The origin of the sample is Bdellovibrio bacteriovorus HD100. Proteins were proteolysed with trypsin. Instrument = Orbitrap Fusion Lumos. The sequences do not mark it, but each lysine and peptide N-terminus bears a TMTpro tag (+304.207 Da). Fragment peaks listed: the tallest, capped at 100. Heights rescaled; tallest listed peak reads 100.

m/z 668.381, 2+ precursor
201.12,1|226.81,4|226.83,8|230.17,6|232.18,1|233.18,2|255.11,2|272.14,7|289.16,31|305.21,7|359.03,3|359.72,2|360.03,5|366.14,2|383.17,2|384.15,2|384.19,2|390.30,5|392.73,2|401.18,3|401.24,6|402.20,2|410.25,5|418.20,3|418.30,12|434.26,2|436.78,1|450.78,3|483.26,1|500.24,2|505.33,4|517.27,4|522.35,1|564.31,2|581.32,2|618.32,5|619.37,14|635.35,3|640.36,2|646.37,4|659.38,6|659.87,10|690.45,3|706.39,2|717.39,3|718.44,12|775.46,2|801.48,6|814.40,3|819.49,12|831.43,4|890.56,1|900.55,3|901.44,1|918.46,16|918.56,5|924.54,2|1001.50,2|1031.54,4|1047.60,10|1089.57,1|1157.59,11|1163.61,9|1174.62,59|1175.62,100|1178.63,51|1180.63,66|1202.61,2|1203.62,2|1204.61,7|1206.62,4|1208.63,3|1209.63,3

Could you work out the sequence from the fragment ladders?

The precursor sits at m/z 668.381 with charge 2+, so the neutral mass is 1334.747 Da.

Beginning at water plus a proton (19.018), read the y ions from the C-terminus:
y2 289.16: +270.14 = a gap that could be N + R
y3 418.20: +129.04 = E
y4 517.27: +99.07 = V
y5 618.32: +101.05 = T
y6 717.39: +99.07 = V
y7 831.43: +114.04 = N
y8 918.46: +87.03 = S
MH+ - last y ion: 417.29 = L/I with the terminal +304.21

Here is the b series, read from the N-terminus and starting from a proton (1.007):
b1 418.30: +417.29 = L/I with the terminal +304.21
b2 505.33: +87.03 = S
b3 619.37: +114.04 = N
b4 718.44: +99.07 = V
b5 819.49: +101.05 = T
b6 918.56: +99.07 = V
b7 1047.60: +129.04 = E
How far from the last b ion to MH+ minus water? 270.14 = a gap that could be N + R

Reading, N- to C-terminus: LSNVTVE{270.14} (unresolved stretches are given as masses). L stands for leucine or isoleucine, which have the same mass.

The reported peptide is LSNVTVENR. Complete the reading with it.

Gap 270.14 -> NR (270.144)
Its calculated mass is 1334.748 Da, and the precursor gives 1334.747.

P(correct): 99%
Annotation: y2 289.16, y8 918.46, b3 619.37, b4 718.44, b1 418.30, b5 819.49, precursor-NH3^2 659.87, b7 1047.60, y2-NH3 272.14, cleaved tag 305.21, b5-H2O 801.48, precursor-H2O^2 659.38, b6 918.56, a1 390.30, y5 618.32, y4 517.27, b2 505.33, y7 831.43, b6-H2O 900.55, a4 690.45, y3-NH3 401.18, y6 717.39, y3 418.20, y7-NH3 814.40, int SNVT 402.20, y4-NH3 500.24, a6 890.56, y8-NH3 901.44